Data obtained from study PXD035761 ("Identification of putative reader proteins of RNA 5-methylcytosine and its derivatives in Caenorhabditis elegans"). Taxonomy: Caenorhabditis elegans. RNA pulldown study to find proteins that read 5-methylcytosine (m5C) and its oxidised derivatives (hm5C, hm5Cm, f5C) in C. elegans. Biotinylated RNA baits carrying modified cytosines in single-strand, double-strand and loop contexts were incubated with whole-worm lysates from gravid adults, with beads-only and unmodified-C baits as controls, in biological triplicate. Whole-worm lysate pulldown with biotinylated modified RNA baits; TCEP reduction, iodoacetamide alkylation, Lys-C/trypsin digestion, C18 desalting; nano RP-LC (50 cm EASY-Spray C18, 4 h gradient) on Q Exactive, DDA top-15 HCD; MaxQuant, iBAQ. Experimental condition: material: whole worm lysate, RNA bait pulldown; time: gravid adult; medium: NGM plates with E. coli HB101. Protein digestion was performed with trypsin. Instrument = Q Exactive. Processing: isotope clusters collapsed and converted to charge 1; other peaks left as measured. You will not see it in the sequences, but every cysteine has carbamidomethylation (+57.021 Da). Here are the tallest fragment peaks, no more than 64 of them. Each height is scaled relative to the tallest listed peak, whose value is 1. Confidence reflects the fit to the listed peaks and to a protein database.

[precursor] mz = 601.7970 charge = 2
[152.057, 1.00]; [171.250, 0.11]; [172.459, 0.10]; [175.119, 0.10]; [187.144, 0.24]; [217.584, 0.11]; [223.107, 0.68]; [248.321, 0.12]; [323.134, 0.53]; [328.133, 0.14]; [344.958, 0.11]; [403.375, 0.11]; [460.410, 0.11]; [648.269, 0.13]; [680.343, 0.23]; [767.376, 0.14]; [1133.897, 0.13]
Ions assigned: {"323.13": "b3", "680.34": "y5", "767.38": "y6"}
Suggested sequence: (-17.03)-QPNLSPYCLK
Reliability: 90%
Other candidates: none close
PTMs: cyclisation to pyroglutamate on the N-terminus; Monoisotopic mass: 1201.5801 Da; Explained intensity: 22%; Bond coverage: 3 of 9; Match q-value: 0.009; Taxon: Caenorhabditis elegans; Precursor neutral mass: 1201.579 Da; Order taken from the database: Q1-N3, P6-K10